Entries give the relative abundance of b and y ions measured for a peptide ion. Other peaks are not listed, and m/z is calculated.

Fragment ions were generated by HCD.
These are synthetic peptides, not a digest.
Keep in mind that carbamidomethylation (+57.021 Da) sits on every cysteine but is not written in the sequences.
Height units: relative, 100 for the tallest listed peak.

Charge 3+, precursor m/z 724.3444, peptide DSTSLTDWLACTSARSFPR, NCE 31
175.119 = 4 y1
203.066 = 7 b2
272.172 = 2 y2
304.114 = 1 b3
391.146 = 1 b4
410.725 = 1 y7++
504.230 = 1 b5
541.264 = 5 y9++
576.783 = 21 y10++
633.325 = 24 y11++
726.364 = 49 y12++
783.878 = 40 y13++
834.402 = 100 y14++
890.944 = 35 y15++
934.460 = 44 y16++
984.983 = 14 y17++

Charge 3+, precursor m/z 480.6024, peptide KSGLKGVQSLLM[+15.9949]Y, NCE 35
137.081 = 7 b3++
182.081 = 100 y1
216.134 = 5 b2
273.156 = 1 b3
329.117 = 23 y2
335.716 = 2 b7++
386.240 = 13 b4
399.745 = 7 b8++
443.261 = 24 b9++
499.803 = 64 b10++
514.335 = 8 b5
556.345 = 29 b11++
571.356 = 3 b6
629.863 = 4 b12++
670.425 = 6 b7
798.483 = 6 b8
885.515 = 3 b9
998.599 = 8 b10
1111.683 = 2 b11

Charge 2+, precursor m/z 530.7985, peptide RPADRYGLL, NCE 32
132.102 = 60 y1
245.186 = 8 y2
254.161 = 2 b2
298.667 = 17 b5++
325.198 = 3 b3
380.198 = 7 b6++
408.709 = 8 b7++
440.225 = 40 b4
452.748 = 22 y8++
465.251 = 22 b8++
621.372 = 42 y5
736.399 = 7 y6
759.390 = 7 b6
807.436 = 15 y7
904.489 = 100 y8

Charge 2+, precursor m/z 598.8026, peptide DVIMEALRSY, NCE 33
182.081 = 5 y1
215.103 = 45 b2
269.113 = 5 y2
328.187 = 22 b3
425.214 = 11 y3
435.213 = 2 y7++
459.227 = 2 b4
538.298 = 14 y4
588.270 = 1 b5
609.336 = 34 y5
659.307 = 2 b6
738.378 = 70 y6
869.419 = 100 y7
928.492 = 8 b8
982.503 = 38 y8
1015.524 = 1 b9

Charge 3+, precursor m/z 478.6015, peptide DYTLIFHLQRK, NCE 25
279.098 = 10 b2
341.211 = 2 y5++
380.145 = 3 b3
414.746 = 8 y6++
431.272 = 2 y3
471.288 = 18 y7++
527.830 = 25 y8++
544.357 = 3 y4
578.353 = 100 y9++
659.885 = 2 y10++
681.415 = 3 y5
828.484 = 4 y6
941.568 = 1 y7

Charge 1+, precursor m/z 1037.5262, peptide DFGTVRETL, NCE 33
263.103 = 5 b2
320.124 = 5 b3
421.172 = 13 b4
518.293 = 4 y4
520.240 = 3 b5
617.362 = 4 y5
676.341 = 11 b6
775.431 = 3 y7
805.384 = 6 b7
906.432 = 4 b8
922.499 = 100 y8

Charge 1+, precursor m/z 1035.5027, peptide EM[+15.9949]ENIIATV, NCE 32
118.086 = 2 y1
219.134 = 5 y2
277.085 = 54 b2
406.128 = 22 b3
520.171 = 60 b4
633.255 = 100 b5
746.339 = 16 b6
817.376 = 6 b7

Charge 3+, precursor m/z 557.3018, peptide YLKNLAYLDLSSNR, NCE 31
175.119 = 7 y1
277.155 = 9 b2
288.659 = 2 y5++
289.162 = 4 y2
352.211 = 4 b6++
376.194 = 21 y3
402.714 = 1 y7++
405.250 = 2 b3
433.742 = 3 b7++
463.226 = 88 y4
519.293 = 5 b4
547.798 = 3 b9++
576.310 = 60 y5
632.377 = 10 b5
691.337 = 100 y6
697.375 = 3 y12++
703.414 = 33 b6
804.421 = 25 y7
866.477 = 25 b7
967.484 = 11 y8
979.561 = 2 b8
1038.521 = 1 y9
1094.588 = 7 b9

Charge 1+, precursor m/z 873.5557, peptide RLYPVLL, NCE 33
245.186 = 21 y2
270.192 = 33 b2
433.256 = 90 b3
441.307 = 100 y4
604.370 = 32 y5
629.377 = 36 b5
742.461 = 85 b6

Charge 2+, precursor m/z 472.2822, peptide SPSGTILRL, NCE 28
132.102 = 1 y1
185.092 = 42 b2
272.124 = 7 b3
288.203 = 6 y2
308.213 = 1 y5++
329.146 = 3 b4
401.287 = 14 y3
406.735 = 6 b8++
428.766 = 85 y8++
430.193 = 3 b5
514.371 = 16 y4
543.277 = 1 b6
615.419 = 16 y5
672.440 = 46 y6
759.472 = 100 y7
856.525 = 4 y8

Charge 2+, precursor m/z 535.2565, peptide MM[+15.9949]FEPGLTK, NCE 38
147.113 = 15 y1
248.160 = 28 y2
279.083 = 20 b2
361.245 = 7 y3
418.266 = 9 y4
426.152 = 6 b3
515.319 = 100 y5
555.194 = 2 b4
644.361 = 7 y6
791.430 = 13 y7
938.465 = 2 y8

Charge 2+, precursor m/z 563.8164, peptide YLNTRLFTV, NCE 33
118.086 = 7 y1
219.134 = 21 y2
277.155 = 11 b2
324.677 = 2 b5++
391.198 = 2 b3
635.388 = 4 y5
648.346 = 10 b5
736.435 = 13 y6
761.430 = 9 b6
850.478 = 100 y7
908.499 = 16 b7
963.562 = 22 y8
1009.547 = 4 b8